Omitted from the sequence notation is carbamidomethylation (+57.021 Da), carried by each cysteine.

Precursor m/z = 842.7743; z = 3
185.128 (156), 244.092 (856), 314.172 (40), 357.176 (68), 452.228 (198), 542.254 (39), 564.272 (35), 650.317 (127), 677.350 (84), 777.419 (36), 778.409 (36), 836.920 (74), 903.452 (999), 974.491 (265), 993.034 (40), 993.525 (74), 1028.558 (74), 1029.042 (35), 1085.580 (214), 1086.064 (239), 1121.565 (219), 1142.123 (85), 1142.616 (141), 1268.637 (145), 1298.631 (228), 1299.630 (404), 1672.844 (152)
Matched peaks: AL internal = 185.128; b2 = 244.092; b3 = 357.176; y8 2+ = 452.228; b5 = 542.254; y5 = 564.272; y6 = 677.350; y15 2+ = 836.920; y8 = 903.452; y9 = 974.491; y18 2+ = 993.034; y19 2+ = 1028.558; y20 2+ = 1085.580; y10 = 1121.565; y21 2+ = 1142.123; y21 2+ isotope = 1142.616; y11 = 1268.637; y15 = 1672.844
Call: DQLNAALKPHGLFFAPELSTSNR (0.99)
Modifications: none
Formula: C113H176N32O34
Calculated monoisotopic mass: 2525.3027 Da
Error: -0.6 ppm
Intensity explained: 76%
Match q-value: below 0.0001
Source protein: D-2-hydroxyglutarate dehydrogenase (ydiJ, Q88EH0)
Species: Pseudomonas putida
Residues the ladder does not order: D1-Q2, A6-K8, P9-L12, P16-E17, S19-R23

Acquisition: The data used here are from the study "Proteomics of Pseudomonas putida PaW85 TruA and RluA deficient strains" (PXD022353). Sample: Pseudomonas putida KT2440. The sample: strain: PaW85 (KT2440 isogenic); material: whole cells; genotype: wild type; medium: M9 glucose + casamino acids; time: mid-log phase. The sample was digested using trypsin. The spectra were recorded on LTQ Orbitrap XL.